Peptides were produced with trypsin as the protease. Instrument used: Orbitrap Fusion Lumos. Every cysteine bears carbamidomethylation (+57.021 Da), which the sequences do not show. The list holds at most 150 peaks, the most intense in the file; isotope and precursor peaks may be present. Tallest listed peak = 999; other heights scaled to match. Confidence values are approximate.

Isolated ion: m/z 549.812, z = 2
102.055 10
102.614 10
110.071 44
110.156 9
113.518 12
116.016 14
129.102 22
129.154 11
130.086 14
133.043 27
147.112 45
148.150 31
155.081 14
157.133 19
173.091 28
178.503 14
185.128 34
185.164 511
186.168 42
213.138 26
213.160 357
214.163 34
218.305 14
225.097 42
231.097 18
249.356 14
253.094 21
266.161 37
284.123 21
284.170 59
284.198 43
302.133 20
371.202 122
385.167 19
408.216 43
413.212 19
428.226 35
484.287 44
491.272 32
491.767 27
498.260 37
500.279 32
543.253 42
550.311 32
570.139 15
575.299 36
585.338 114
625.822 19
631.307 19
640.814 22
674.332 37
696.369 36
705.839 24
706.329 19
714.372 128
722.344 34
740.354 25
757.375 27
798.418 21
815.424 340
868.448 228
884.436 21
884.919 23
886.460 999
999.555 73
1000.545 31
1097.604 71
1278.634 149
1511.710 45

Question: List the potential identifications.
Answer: VLATETLSHK
How sure: near certain

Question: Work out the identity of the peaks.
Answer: immonium E (102.055), immonium H (110.071), y1-H2O (129.102), y1-NH3 (130.086), y1 (147.112), AT-H2O internal (155.081), LA-CO internal (157.133), AT internal (173.091), LA internal (185.128), a2 (185.164), a2 iso1 (186.168), b2 (213.160), b2 iso1 (214.163), SH internal (225.097), TE internal (231.097), y2-H2O (266.161), ATE-H2O internal (284.123), y2 (284.170), b3 (284.198), ATE internal (302.133), y3 (371.202), y7^2+ (408.216), y4 (484.287), y9-H2O^2+ (491.272), y9-NH3^2+ (491.767), y9^2+ (500.279), y5 (585.338), y6-H2O (696.369), y6 (714.372), y7 (815.424), y8-H2O (868.448), y8 (886.460), y9 (999.555)

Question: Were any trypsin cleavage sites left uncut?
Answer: Count: 0.

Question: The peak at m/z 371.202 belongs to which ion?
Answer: Peak at m/z 371.202, assigned y3: the last 3 residues (SHK), charge 1+.

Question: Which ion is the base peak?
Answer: At m/z 886.460: y8, corresponding to the last 8 residues (ATETLSHK), charge 1+.